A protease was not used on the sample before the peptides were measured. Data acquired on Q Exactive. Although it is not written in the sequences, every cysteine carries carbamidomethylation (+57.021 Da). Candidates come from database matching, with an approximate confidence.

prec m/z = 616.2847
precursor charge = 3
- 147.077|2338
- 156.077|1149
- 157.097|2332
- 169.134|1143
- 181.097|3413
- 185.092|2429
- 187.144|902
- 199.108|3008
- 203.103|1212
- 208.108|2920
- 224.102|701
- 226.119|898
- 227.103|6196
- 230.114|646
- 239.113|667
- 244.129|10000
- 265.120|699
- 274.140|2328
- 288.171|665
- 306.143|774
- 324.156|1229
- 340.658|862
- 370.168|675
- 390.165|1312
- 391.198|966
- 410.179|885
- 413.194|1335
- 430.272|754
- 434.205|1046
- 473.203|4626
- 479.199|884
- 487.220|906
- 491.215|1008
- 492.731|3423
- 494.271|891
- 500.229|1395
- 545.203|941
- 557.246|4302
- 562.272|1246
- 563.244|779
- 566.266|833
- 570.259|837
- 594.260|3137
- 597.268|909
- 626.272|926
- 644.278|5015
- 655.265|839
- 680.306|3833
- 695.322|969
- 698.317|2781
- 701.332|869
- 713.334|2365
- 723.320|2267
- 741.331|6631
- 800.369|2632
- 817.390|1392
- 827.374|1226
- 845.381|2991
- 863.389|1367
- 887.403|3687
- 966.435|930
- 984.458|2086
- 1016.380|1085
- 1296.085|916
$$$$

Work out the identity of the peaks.
147.077	y1
208.108	b2-18
226.119	b2
227.103	y2-17
244.129	y2
306.143	b3-17
324.156	internal-PPE
390.165	internal-PEY
391.198	y3
413.194	internal-GAHF
434.205	b4-18
487.220	internal-PPEY
491.215	internal-PEYT
492.731	y10(2+)
566.266	y11(2+)
597.268	b5-18
698.317	y13(2+)
800.369	y8
845.381	b7-18
863.389	b7
887.403	y9
966.435	y10-18
984.458	y10

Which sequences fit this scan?
QPPEYTFPSGSGAHFPQ
Estimated confidence: confident, 98%

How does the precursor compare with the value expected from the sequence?
Computed m/z 616.2847, giving 0.0 ppm error.

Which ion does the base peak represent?
At m/z 244.129 the ion is y2, which denotes the last 2 residues (PQ), charge 1+.

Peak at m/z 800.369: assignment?
It is y8 at m/z 800.369: the last 8 residues (GSGAHFPQ), charge 1+.

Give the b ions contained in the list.
b2 and b7.